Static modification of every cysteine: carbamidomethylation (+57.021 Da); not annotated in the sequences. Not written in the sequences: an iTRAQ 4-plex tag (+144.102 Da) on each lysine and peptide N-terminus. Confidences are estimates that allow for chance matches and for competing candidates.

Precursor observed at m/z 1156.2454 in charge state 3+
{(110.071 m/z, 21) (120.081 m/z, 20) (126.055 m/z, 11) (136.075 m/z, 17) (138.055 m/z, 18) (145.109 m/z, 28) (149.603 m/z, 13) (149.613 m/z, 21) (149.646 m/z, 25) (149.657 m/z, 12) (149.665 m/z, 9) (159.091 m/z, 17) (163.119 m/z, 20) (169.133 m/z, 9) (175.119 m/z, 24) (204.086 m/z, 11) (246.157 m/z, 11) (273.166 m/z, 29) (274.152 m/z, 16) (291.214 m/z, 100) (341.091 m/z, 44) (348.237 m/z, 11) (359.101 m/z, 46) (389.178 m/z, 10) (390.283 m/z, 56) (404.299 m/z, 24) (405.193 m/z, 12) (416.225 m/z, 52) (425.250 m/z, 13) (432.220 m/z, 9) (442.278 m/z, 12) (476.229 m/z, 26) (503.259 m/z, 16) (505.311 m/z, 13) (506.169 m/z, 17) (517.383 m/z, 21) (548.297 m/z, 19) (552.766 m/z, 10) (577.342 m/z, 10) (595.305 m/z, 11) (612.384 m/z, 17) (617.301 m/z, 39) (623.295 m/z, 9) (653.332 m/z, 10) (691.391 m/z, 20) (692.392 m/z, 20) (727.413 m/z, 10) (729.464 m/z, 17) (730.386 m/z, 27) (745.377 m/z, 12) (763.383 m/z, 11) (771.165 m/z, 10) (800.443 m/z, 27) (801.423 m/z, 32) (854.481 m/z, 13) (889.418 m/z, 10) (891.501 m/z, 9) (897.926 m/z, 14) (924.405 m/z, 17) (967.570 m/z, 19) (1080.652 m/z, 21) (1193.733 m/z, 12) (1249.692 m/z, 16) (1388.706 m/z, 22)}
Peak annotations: 175.119 (y1) | 442.278 (y4) | 612.384 (y6) | 854.481 (y8) | 967.570 (y9) | 1080.652 (y10) | 1193.733 (y11) | 274.152 (b1) | 432.220 (b3) | 503.259 (b4) | 617.301 (b5) | 730.386 (b6) | 801.423 (b7) | 425.250 (y4-NH3) | 246.157 (a1) | 110.071 (Imm-H) | 120.081 (Imm-F) | 159.091 (Imm-W) | 145.109 (cleaved tag)
Rank 1: ETGANLAICQWGFDDEANHLLLQNGLPAVR - probable
Modified residues: only the fixed ones
Chemical formula: C149[13C]3H236N43[15N]O47S
Calculated mass: 3465.7221 Da
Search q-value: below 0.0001
Organism: Mus musculus
Observed mass: 3465.714 Da
Order not fixed by the main ion series: T2-G3, I8-H19, Q23-N24, G25-L26, P27-V29

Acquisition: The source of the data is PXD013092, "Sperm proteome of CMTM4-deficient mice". Sampled organism(s): Mus musculus. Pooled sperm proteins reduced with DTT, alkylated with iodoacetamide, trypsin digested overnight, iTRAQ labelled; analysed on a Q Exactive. Proteins were cut into peptides with trypsin. The mass spectrometer was Q Exactive.